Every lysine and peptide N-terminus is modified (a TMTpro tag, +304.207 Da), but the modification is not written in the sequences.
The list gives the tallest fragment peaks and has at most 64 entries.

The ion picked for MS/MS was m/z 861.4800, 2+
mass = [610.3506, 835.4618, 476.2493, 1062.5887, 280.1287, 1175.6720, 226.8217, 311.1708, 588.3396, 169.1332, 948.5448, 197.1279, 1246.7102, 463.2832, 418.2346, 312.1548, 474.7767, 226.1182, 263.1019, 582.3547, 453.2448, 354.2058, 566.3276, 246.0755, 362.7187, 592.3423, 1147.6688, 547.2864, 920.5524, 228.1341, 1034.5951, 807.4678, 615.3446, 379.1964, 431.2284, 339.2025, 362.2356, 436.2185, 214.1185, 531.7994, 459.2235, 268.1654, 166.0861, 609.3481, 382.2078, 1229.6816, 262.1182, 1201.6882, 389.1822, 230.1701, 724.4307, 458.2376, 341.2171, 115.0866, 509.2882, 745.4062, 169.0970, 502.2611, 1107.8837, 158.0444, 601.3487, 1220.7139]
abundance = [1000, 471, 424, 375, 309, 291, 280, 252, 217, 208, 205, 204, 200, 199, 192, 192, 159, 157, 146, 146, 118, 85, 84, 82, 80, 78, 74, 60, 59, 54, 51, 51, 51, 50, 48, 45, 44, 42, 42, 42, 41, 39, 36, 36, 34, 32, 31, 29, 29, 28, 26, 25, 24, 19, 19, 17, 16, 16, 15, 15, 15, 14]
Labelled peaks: 166.0861 = y1 +F, 280.1287 = y2 +N, 379.1964 = y3 +V, 476.2493 = y4 +P, 547.2864 = y5 +A, 362.2356 = b1 +G, 463.2832 = b2 +T, 610.3506 = b3 +F, 835.4618 = b5 +PQ, 948.5448 = b6 +L, 1062.5887 = b7 +N, 1175.6720 = b8 +L, 1246.7102 = b9 +A, 262.1182 = y2-H2O, 263.1019 = y2-NH3, 458.2376 = y4-H2O, 459.2235 = y4-NH3, 592.3423 = b3-H2O, 1229.6816 = b9-NH3, 582.3547 = a3, 807.4678 = a5, 920.5524 = a6, 1034.5951 = a7, 169.0970 = internal-AP, 169.1332 = internal-PV-CO, 197.1279 = internal-PV, 214.1185 = internal-VN, 226.1182 = internal-PQ, 228.1341 = internal-LN, 268.1654 = internal-APV, 311.1708 = internal-PVN, 339.2025 = internal-PQL, 341.2171 = internal-LNL, 382.2078 = internal-APVN, 453.2448 = internal-PQLN, 566.3276 = internal-PQLNL
Peptide: GTFPQLNLAPVNF 0.99
Modified residues: only the fixed ones
Molecular formula: C75[13C]7H125N17[15N]2O21
Monoisotopic mass: 1720.9473 Da
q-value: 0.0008
Measured neutral mass: 1720.945 Da
Peptide ends: one end was not made by the enzyme
Stretches of unproven order: P4-Q5

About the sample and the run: Digestion protease: trypsin. The spectra were recorded on Orbitrap Fusion Lumos.